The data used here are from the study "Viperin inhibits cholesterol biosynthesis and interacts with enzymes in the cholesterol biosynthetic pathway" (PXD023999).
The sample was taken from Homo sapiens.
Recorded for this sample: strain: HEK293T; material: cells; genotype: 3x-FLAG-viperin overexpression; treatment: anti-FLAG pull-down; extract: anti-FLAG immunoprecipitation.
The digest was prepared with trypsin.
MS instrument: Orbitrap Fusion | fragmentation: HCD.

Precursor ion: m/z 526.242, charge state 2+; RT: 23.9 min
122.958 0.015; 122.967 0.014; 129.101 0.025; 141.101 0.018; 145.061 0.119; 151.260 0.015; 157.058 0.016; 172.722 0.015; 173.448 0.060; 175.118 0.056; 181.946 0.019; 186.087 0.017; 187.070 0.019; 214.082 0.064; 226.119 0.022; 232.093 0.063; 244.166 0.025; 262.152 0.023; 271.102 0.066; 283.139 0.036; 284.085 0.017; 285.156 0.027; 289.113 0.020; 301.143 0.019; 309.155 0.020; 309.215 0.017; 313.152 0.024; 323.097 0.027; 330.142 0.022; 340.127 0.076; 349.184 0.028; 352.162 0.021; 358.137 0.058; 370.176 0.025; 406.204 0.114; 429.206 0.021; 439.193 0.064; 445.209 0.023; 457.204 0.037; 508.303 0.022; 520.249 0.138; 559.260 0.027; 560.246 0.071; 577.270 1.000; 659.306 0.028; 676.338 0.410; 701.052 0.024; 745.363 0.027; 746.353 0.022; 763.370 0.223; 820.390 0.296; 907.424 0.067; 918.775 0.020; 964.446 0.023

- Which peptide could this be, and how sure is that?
  SGSGSVGNGSSR
Estimated confidence: 0.99

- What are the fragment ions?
  145.06  b2
175.12  y1
214.08  b3-H2O
232.09  b3
262.15  y2
271.10  b4-H2O
289.11  b4
349.18  y3
358.14  b5-H2O
406.20  y4
445.21  y10-H2O²⁺
457.20  b6-H2O
520.25  y5
559.26  y6-H2O
560.25  y6-NH3
577.27  y6
659.31  y7-NH3
676.34  y7
745.36  y8-H2O
763.37  y8
820.39  y9
907.42  y10
964.45  y11

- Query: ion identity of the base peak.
  Assignment for m/z 577.270: y6, i.e. the last 6 residues (GNGSSR), charge 1+.

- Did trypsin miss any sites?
  None present.

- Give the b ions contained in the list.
  b2, b3 and b4.